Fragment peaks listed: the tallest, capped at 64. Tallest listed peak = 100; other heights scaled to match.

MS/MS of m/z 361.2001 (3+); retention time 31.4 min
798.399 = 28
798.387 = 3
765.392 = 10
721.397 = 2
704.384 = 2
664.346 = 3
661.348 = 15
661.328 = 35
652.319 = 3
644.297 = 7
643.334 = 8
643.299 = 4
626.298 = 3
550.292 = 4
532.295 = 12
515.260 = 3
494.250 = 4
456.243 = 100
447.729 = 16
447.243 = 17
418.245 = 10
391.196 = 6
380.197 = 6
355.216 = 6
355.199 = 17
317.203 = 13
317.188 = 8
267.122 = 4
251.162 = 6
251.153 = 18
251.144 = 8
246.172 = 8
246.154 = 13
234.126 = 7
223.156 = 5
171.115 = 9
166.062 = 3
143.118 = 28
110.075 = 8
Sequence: GILHENTAAR
Certainty: 0.99
Alternative assignments: -
Mods: none
Theoretical neutral mass: 1080.5676 Da
Cleavages seen: 7 of 9
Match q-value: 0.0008
Source protein: Uncharacterized protein (CHLRE_12g494750v5, A8JDN4)
Precursor neutral mass: 1080.578 Da
Order not fixed by the main ion series: G1-I2, A9-R10
Annotated peaks: y2 at 246.154; y3 at 317.188; y4 at 418.245; y6 at 661.328; y7 at 798.387; y8^2 at 456.243; b2 at 171.115; b5 at 550.292; b6 at 664.346; b7 at 765.392; y5-NH3 at 515.260; y6-NH3 at 644.297; y8-NH3^2 at 447.729; b5-H2O at 532.295; a2 at 143.118; prec-H2O^3 at 355.199; int LH-CO at 223.156; int LH at 251.153; int LHE at 380.197

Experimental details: Material from Chlamydomonas reinhardtii was analysed. Cells lysed and labelled with N-propargylmaleimide, click-conjugated to DADPS biotin-azide, streptavidin enriched, on-resin trypsin digestion, acid-cleaved elution, SPE desalted; nanoACQUITY UPLC with TripleTOF 5600 analysis. Digested with trypsin. The spectra were recorded on TripleTOF 5600.